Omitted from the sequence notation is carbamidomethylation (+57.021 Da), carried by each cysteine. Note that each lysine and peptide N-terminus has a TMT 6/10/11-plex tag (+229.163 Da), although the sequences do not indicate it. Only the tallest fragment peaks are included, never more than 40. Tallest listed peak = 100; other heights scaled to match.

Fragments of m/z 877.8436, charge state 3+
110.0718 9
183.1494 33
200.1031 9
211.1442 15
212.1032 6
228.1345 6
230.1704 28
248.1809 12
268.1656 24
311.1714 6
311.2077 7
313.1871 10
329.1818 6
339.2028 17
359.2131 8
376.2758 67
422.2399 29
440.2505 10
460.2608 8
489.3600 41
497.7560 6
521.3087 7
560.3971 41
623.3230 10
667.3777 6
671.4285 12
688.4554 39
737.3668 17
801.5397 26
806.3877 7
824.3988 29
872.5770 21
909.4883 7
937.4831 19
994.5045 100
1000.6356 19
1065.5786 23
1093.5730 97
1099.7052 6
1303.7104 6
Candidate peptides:
1) ETYNSLGVPIGATVQAIQAIK: firm, 99%
Formula: C113[13C]8H201N27[15N]2O35; Theoretical neutral mass: 2630.5049 Da; Mass error: +1.5 ppm; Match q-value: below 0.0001; From protein: Allophycocyanin beta chain (apcB, P06113); Residues: 114-134; Taxon: Synechococcus sp.; Order not shown by the fragments: P9-I10, G11-T13
Marked peaks:
376.2758  y1
489.3600  y2
560.3971  y3
688.4554  y4
801.5397  y5
872.5770  y6
1000.6356  y7
1099.7052  y8
359.2131  b1
460.2608  b2
623.3230  b3
737.3668  b4
824.3988  b5
937.4831  b6
994.5045  b7
1093.5730  b8
1303.7104  b10
671.4285  y4-NH3
806.3877  b5-H2O
909.4883  a6
1065.5786  a8
183.1494  int. PI-CO
200.1031  int. QA
211.1442  int. PI
228.1345  int. VQ
268.1656  int. PIG
311.1714  int. TVQ-H2O
313.1871  int. QAI
329.1818  int. TVQ
339.2028  int. PIGA
440.2505  int. PIGAT
230.1704  whole tag

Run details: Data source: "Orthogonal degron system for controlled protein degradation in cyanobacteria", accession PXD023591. The sample originates from Synechococcus elongatus PCC 7942 = FACHB-805. Sample details: strain: PCC 7942; method: TMT labelling, nanoLC-MS/MS Q Exactive HF-X, HCD DDA; mixed conditions: uninduced, 2 h induced, 4 h induced degron system (3 replicates each). Enzyme used for proteolysis: trypsin.